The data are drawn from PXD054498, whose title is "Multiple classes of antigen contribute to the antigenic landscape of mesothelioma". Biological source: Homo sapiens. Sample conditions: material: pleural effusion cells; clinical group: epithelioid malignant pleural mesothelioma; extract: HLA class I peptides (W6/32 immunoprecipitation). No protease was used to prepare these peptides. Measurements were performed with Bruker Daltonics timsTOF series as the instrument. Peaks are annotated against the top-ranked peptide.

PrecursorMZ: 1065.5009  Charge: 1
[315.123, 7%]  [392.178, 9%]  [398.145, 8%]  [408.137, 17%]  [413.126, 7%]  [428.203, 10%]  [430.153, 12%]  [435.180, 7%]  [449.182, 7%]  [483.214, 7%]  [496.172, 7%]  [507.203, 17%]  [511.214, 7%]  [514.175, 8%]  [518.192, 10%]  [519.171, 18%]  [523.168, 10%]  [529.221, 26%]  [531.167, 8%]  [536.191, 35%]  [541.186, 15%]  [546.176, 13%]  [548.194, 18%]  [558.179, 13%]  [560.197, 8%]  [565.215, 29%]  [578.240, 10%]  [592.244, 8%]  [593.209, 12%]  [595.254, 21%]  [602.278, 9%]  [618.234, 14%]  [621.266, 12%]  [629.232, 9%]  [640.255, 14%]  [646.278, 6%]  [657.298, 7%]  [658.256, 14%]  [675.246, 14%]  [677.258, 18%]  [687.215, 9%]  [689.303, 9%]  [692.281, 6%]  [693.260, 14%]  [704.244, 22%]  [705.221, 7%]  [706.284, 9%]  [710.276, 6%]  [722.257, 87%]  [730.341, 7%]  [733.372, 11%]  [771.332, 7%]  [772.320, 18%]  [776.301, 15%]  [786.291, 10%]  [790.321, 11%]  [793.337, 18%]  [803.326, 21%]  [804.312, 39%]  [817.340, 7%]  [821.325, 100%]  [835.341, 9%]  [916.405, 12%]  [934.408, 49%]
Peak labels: 430.153 is b4, 593.209 is b5, 722.257 is b6, 821.325 is b7, 934.408 is b8, 733.372 is y6-H2O, 413.126 is b4-NH3, 704.244 is b6-H2O, 916.405 is b8-H2O, 565.215 is a5, 793.337 is a7, 392.178 is int(YEV), 408.137 is int(DYE), 507.203 is int(DYEV), 536.191 is int(EQDY)
Possible peptides:
* GEQDYEVLL (prob. 99%)
Chemical formula: C47H72N10O18 | Precursor mass error: -8.4 ppm | Explained intensity: 43% | Bonds covered: 5 of 8 | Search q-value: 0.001 | Species: Homo sapiens | Measured neutral mass: 1064.494 Da